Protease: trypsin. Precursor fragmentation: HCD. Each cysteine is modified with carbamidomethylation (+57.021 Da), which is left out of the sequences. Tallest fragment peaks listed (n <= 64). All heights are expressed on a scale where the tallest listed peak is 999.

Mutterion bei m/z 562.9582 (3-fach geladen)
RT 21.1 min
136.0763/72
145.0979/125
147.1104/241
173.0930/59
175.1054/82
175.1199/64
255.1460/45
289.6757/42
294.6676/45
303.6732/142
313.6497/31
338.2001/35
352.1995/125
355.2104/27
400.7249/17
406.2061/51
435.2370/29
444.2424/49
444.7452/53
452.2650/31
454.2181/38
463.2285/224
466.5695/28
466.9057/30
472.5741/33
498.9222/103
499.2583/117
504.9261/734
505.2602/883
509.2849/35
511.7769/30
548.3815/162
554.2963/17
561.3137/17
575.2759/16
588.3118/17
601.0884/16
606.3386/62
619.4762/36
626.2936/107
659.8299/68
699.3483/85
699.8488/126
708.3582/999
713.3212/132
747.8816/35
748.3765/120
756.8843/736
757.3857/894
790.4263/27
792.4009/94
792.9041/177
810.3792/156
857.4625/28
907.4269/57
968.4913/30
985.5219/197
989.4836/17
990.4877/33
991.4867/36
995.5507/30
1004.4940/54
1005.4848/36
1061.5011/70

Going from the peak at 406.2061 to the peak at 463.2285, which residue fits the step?
The gap equals 57.0224 and corresponds to glycine (G), which has a residue mass of 57.0215.

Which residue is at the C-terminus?
Arginine (R)

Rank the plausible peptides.
SAPLTRGPPPSYGGSSR (98%)

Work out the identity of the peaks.
y1 = 175.1199, y4 = 406.2061, y5 = 463.2285, y6 = 626.2936, y6++ = 313.6497, y7 = 713.3212, y8 = 810.3792, y9 = 907.4269, y9++ = 454.2181, y10 = 1004.4940, y11 = 1061.5011, y13++ = 659.8299, b16++ = 756.8843, b16-H2O++ = 747.8816, b16-NH3++ = 748.3765, imm(Y) = 136.0763, b16++ isotope = 757.3857

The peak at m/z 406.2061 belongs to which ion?
m/z 406.2061 represents y4, namely the last 4 residues (GSSR), charge 1+.

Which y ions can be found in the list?
y1, y4, y5, y6, y7, y8, y9, y10, y11 and y13.

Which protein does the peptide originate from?
RNA binding motif protein, X-linked-like-1 (RBMXL1, Q96E39), residues 293 to 309.